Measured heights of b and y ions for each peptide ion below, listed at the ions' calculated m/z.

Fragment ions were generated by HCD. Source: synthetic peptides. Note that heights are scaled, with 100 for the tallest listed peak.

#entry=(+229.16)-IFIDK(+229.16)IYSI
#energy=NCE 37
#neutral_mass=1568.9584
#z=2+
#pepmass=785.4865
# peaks
[132.102,1.0%] y1,[219.134,5.0%] y2,[343.254,100.0%] b1,[382.197,2.0%] y3,[490.323,57.0%] b2,[538.349,66.0%] b5 2+,
[594.891,59.0%] b6 2+,[603.407,22.0%] b3,[614.363,2.0%] y8 2+,[676.423,44.0%] b7 2+,[718.434,75.0%] b4,[719.939,21.0%] b8 2+,
[852.539,40.0%] y5,[967.566,14.0%] y6,[1075.692,1.0%] b5,[1080.650,10.0%] y7,[1227.719,26.0%] y8

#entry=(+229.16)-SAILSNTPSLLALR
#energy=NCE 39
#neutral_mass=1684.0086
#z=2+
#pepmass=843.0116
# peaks
[175.119,60.0%] y1,[288.203,8.0%] y2,[317.202,54.0%] b1,[359.240,10.0%] y3,[385.250,2.0%] y7 2+,[388.239,100.0%] b2,
[435.774,3.0%] y8 2+,[472.324,7.0%] y4,[501.323,71.0%] b3,[585.408,3.0%] y5,[614.407,31.0%] b4,[672.440,1.0%] y6,
[701.440,12.0%] b5,[769.493,18.0%] y7,[815.482,14.0%] b6,[870.541,6.0%] y8,[916.530,18.0%] b7,[984.584,7.0%] y9,
[1071.616,20.0%] y10,[1100.615,4.0%] b9,[1184.700,19.0%] y11,[1213.699,3.0%] b10,[1297.784,8.0%] y12,[1326.783,2.0%] b11,
[1368.821,6.0%] y13

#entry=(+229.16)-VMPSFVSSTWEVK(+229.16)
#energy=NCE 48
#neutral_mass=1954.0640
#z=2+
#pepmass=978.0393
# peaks
[329.239,100.0%] b1,[376.276,29.0%] y1,[460.279,34.0%] b2,[475.344,14.0%] y2,[557.332,1.0%] b3,[604.387,5.0%] y3,
[644.364,7.0%] b4,[790.466,1.0%] y4,[791.432,6.0%] b5,[890.501,2.0%] b6,[891.514,2.0%] y5,[977.533,1.0%] b7,
[1065.578,1.0%] y7

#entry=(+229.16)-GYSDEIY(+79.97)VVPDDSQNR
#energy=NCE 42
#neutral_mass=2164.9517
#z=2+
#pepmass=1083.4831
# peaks
[175.119,33.0%] y1,[287.192,34.0%] b1,[289.162,8.0%] y2,[417.220,6.0%] y3,[450.255,21.0%] b2,[504.252,100.0%] y4,
[537.287,10.0%] b3,[619.279,45.0%] y5,[652.314,79.0%] b4,[734.306,5.0%] y6,[781.357,54.0%] b5,[831.359,24.0%] y7,
[894.441,37.0%] b6,[930.428,8.0%] y8,[1029.496,11.0%] y9,[1137.470,20.0%] b7,[1236.539,6.0%] b8

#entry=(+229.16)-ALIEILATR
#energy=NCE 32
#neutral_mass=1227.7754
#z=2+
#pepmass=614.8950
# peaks
[175.119,100.0%] y1,[276.167,9.0%] y2,[301.207,77.0%] b1,[347.204,11.0%] y3,[414.291,59.0%] b2,[460.288,11.0%] y4,
[527.375,37.0%] b3,[573.372,58.0%] y5,[656.418,92.0%] b4,[702.414,25.0%] y6,[769.502,60.0%] b5,[815.499,29.0%] y7,
[882.586,34.0%] b6,[928.583,34.0%] y8,[953.623,25.0%] b7,[1054.671,14.0%] b8

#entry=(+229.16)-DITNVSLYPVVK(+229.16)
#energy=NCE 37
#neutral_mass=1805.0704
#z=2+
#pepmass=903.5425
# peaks
[345.197,56.0%] b1,[376.276,59.0%] y1,[458.281,26.0%] b2,[475.344,37.0%] y2,[559.329,18.0%] b3,[574.413,5.0%] y3,
[671.465,100.0%] y4,[673.372,49.0%] b4,[772.440,35.0%] b5,[834.529,28.0%] y5,[859.472,42.0%] b6,[947.613,8.0%] y6,
[972.556,30.0%] b7,[1034.645,19.0%] y7,[1133.713,3.0%] y8,[1135.620,27.0%] b8,[1232.672,1.0%] b9,[1247.756,3.0%] y9,
[1331.741,3.0%] b10,[1348.804,4.0%] y10,[1430.809,2.0%] b11